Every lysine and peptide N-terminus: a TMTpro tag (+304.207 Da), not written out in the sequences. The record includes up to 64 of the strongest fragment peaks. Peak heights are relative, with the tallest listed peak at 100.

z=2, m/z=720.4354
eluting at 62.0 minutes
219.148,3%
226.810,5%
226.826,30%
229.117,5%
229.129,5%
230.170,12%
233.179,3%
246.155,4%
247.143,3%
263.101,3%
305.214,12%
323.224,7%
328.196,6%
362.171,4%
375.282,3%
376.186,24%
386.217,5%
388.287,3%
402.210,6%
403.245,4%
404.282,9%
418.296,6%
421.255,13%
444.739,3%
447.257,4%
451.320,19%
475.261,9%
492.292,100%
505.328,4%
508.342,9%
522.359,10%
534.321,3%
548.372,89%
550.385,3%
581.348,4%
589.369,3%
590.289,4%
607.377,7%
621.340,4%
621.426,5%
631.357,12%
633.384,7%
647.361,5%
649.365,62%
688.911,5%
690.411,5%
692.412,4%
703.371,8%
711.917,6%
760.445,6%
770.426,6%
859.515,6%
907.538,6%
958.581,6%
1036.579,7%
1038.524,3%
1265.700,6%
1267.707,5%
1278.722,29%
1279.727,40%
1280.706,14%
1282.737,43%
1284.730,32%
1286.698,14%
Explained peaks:
y5: 581.348
y8: 907.538
y9: 1036.579
b1: 404.282
b3: 647.361
b4: 760.445
b5: 859.515
b6: 958.581
b9^2+: 633.384
a2: 505.328
parent-NH3^2+: 711.917
intact tag: 305.214
Suggested sequence: VENIVVLGHR
Estimated confidence: 0.90
Calculated mass: 1438.8581 Da
Bonds covered: 7 of 9
Species: Bdellovibrio bacteriovorus
Observed mass: 1438.856 Da

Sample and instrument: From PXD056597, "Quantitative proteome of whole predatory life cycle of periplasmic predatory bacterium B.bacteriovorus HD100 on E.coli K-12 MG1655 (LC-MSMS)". The sample under study is from Bdellovibrio bacteriovorus HD100. Sample conditions: strain: HD100 and K-12 MG1655; material: cell pellet; genotype: wild type; medium: Ca/HEPES buffer. The digesting enzyme was trypsin. The measurements were made on Orbitrap Fusion Lumos.